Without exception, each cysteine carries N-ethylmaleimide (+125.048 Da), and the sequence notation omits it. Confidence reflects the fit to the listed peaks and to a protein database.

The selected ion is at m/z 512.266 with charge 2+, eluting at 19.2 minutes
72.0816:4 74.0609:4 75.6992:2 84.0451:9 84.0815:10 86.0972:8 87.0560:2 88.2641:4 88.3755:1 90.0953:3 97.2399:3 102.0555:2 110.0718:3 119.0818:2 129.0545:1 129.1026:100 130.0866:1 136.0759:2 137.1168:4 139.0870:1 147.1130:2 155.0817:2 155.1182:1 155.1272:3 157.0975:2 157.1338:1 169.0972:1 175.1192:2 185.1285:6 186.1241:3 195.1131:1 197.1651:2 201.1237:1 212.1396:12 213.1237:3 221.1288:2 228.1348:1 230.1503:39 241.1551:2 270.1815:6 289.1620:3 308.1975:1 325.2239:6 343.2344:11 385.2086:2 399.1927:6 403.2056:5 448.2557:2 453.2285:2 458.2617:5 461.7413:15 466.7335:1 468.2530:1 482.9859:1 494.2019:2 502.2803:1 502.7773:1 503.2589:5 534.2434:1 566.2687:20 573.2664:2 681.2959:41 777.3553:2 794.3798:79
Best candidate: TKLDYNGGR [0.99]
PTMs: none
Theoretical neutral mass: 1022.5145 Da
Intensity explained: 58%
Backbone bonds with an ion: 7 of 8
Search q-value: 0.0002
Measured neutral mass: 1022.517 Da
Peak labels:
ion	m/z
y1	175.12
y3	289.16
y4	403.21
y5	566.27
y6	681.30
y7	794.38
y8++	461.74
b2	230.15
b3	343.23
b4	458.26
y7-NH3	777.36
y8-NH3++	453.23
b2-H2O	212.14
b2-NH3	213.12
b3-H2O	325.22
a1	74.06
precursor-H2O++	503.26
imm K-NH3	84.08
imm L/I	86.10
imm N	87.06
imm Y	136.08

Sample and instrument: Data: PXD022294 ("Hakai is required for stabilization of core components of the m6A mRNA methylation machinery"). The sample is from Drosophila melanogaster. Conditions of this sample: strain: S2R+; material: cells; silac mix: Hakai knockdown (heavy) vs lacZ control knockdown (light), forward. enzyme=trypsin. The instrument in this experiment was Q Exactive Plus; ions were fragmented by HCD.